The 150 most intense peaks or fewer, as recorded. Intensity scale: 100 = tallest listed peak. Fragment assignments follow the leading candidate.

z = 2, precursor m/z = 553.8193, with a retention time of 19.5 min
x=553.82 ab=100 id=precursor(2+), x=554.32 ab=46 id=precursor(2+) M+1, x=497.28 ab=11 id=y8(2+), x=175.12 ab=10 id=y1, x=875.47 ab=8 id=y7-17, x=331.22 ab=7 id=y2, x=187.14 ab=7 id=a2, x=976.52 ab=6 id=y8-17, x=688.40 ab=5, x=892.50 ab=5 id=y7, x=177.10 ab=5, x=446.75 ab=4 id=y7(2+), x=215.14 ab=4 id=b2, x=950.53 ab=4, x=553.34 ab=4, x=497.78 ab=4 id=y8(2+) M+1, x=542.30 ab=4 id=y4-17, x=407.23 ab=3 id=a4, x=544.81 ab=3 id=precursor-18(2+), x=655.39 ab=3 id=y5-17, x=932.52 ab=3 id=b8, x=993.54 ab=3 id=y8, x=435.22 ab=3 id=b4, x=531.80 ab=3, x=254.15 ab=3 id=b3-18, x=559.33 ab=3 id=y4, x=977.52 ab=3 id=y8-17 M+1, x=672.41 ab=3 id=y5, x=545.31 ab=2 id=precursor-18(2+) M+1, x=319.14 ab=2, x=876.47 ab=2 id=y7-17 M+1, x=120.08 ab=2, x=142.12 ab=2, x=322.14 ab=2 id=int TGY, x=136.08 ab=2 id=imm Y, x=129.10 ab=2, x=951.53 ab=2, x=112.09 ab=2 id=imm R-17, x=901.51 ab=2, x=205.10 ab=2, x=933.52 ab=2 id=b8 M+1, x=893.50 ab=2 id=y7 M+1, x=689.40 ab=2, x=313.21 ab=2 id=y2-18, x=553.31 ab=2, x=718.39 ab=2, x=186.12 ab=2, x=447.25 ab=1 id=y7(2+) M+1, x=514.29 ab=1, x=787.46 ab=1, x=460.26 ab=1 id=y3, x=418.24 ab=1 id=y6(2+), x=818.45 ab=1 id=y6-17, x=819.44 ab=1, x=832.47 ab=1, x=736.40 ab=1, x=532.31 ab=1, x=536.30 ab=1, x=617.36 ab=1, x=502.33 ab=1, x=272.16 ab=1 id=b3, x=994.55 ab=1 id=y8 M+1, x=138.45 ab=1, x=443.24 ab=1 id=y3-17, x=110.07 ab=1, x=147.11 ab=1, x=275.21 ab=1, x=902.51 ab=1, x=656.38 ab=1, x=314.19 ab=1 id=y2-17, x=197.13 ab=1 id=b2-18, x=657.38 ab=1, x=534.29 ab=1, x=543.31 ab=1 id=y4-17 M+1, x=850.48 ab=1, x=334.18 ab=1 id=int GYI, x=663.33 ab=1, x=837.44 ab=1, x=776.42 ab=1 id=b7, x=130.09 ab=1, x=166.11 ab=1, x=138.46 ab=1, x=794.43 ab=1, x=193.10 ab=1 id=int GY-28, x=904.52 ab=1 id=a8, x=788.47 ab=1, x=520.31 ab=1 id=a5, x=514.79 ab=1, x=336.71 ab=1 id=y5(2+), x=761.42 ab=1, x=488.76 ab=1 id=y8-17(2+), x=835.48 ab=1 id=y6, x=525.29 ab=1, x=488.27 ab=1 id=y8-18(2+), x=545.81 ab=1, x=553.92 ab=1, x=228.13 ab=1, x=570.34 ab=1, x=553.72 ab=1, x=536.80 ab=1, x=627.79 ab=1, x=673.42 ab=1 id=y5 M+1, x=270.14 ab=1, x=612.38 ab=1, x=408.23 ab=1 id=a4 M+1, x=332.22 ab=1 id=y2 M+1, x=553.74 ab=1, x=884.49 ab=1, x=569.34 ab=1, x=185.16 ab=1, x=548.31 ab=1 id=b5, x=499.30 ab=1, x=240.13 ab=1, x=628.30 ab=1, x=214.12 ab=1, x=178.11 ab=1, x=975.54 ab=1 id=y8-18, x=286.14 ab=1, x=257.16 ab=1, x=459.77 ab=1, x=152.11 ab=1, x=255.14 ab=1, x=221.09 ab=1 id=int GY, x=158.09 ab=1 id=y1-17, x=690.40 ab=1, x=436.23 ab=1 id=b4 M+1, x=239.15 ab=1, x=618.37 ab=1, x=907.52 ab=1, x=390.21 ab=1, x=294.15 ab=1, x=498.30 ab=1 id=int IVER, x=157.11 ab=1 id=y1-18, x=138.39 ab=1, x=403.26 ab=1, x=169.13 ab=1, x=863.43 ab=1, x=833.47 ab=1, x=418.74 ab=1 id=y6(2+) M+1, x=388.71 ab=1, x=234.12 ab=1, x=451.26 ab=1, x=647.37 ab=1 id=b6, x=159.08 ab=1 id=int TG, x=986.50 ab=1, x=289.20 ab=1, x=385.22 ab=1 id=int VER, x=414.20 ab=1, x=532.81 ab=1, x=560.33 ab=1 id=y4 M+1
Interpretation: ITGYIVERR, probability 0.99
Modified residues: none
Calculated mass: 1105.6244 Da
Error: -0.3 ppm
Share of listed intensity explained: 77%
Backbone bonds with an ion: 8 of 8
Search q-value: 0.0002
Protein: Titin (TTN, Q8WZ42)
Observed mass: 1105.624 Da
Residues the ladder does not order: none

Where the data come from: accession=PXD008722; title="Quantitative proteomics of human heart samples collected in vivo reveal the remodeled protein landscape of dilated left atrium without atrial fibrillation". Organism: Homo sapiens. Conditions of this sample: material: right atrium biopsy; clinical group: mitral valve regurgitation; fraction: 9. The protease used was trypsin. Recorded with HCD fragmentation (instrument: Q Exactive).